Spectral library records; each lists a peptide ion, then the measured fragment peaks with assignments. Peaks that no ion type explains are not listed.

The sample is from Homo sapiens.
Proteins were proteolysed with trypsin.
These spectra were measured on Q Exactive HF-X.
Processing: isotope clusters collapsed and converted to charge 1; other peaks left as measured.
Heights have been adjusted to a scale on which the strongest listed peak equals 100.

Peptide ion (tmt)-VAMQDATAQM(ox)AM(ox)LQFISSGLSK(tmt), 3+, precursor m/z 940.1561
101.071 : 6.8 [imm(Q)], 120.081 : 13.7 [imm(F)], 200.103 : 6.0 [internal AQ], 219.080 : 14.9 [internal M(ox)A], 230.170 : 91.7 [cleaved tag], 242.150 : 10.3 [internal LQ]
276.102 : 6.8 [internal QM(ox)], 329.239 : 15.9 [b1], 347.138 : 10.1 [internal AQM(ox)], 366.115 : 12.8 [internal M(ox)AM(ox)], 376.276 : 47.5 [y1], 389.218 : 6.1 [internal LQF]
400.276 : 12.2 [b2], 463.308 : 56.8 [y2], 531.315 : 8.9 [b3], 576.392 : 13.7 [y3], 633.413 : 34.1 [y4], 659.375 : 12.0 [b4]
720.446 : 29.0 [y5], 774.402 : 32.7 [b5], 807.478 : 86.7 [y6], 845.438 : 29.5 [b6], 920.562 : 45.6 [y7], 928.476 : 5.8 [b7-18]
946.487 : 56.9 [b7], 999.513 : 40.5 [b8-18], 1017.524 : 39.2 [b8], 1067.631 : 40.9 [y8], 1145.581 : 34.7 [b9], 1195.688 : 14.0 [y9]
1228.618 : 17.2 [b10-64], 1274.606 : 18.1 [b10-18], 1292.618 : 100.0 [b10], 1363.654 : 25.7 [b11]
Reliability: 99%